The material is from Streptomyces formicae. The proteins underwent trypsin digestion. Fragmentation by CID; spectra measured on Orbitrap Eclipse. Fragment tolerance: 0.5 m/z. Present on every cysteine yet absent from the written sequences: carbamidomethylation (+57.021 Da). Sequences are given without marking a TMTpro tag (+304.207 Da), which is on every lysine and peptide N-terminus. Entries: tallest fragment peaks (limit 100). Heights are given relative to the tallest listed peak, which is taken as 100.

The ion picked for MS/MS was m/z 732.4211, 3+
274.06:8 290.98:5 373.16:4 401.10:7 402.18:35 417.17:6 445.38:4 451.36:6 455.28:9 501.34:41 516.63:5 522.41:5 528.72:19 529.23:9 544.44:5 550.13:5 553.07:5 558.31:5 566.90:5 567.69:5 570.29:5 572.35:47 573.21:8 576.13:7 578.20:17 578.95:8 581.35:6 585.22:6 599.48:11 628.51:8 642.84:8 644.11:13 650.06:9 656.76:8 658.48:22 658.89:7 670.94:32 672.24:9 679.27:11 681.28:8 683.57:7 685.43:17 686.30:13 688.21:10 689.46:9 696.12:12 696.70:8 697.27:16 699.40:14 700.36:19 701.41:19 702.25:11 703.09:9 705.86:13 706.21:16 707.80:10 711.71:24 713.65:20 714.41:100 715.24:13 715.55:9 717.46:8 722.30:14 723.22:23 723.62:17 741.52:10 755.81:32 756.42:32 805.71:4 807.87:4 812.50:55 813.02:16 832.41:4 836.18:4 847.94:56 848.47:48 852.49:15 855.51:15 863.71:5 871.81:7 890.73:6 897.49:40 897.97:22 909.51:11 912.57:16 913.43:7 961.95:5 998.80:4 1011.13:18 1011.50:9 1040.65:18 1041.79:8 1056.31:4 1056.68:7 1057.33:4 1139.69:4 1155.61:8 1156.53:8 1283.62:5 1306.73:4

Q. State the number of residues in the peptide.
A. 18 residues long.

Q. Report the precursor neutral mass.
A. That works out to 2194.241 Da: (m/z − 1.00728) × 3.

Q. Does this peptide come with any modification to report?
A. No modification to report.

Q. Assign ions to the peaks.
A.
274.06 y2 +VR
402.18 y3 +Q
501.34 y4 +V
572.35 y5 +A
685.43 y6 +L
855.51 y8 +GL
912.57 y9 +G
1040.65 y10 +Q
1139.69 y11 +V
570.29 y11^2
644.11 y12^2 +F
852.49 b5
909.51 b6 +G
1056.68 b7 +F
1155.61 b8 +V
1283.62 b9 +Q
670.94 b10^2 +G
699.40 b11^2 +G
755.81 b12^2 +L
812.50 b13^2 +L
847.94 b14^2 +A
897.49 b15^2 +V
1011.13 b17^2 +QV
573.21 y5+i
913.43 y9+i
1041.79 y10+i

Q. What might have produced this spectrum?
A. DYLGVGFVQGGLLAVQVR [almost certain, 99%]

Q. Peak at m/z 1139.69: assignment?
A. m/z 1139.69 represents y11, namely the last 11 residues (VQGGLLAVQVR), charge 1+.